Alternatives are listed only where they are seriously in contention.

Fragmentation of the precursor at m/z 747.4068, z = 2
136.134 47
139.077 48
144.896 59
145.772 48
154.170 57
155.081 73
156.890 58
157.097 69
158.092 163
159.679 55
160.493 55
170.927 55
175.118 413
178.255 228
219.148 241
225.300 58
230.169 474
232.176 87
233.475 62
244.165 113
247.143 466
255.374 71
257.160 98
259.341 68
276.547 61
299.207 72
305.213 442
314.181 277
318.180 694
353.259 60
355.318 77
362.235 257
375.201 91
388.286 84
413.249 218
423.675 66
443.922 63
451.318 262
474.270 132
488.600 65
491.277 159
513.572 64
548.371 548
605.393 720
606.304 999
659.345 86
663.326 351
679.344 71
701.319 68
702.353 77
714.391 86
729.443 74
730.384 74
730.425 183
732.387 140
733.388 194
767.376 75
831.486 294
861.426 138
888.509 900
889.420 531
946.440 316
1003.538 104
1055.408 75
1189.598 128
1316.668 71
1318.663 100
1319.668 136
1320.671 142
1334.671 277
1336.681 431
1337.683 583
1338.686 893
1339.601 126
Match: (tmtpro)-GEDGPEGPK(tmtpro)
Certainty: 99%
Molecular formula: C52[13C]14H106N12[15N]4O22
Bond coverage: 7 of 8
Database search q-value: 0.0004
Measured neutral mass: 1492.799 Da
Stretches of unproven order: P5-E6
Fragment annotation: 606.304 (b3); 888.509 (y6); 605.393 (y3); 548.371 (y2); 889.420 (b6); 305.213 (intact tag); 663.326 (b4); 946.440 (b7); 831.486 (y5); 451.318 (y1); 362.235 (b1); 491.277 (b2); 861.426 (a6); 1003.538 (y7)

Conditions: Sample species: Homo sapiens. Experimental condition: strain: IMR-90; material: lung fibroblast culture supernatant (secretome); method: TMT multiplexed, Orbitrap Fusion Lumos; extract: tryptic peptides. Cleaved with trypsin.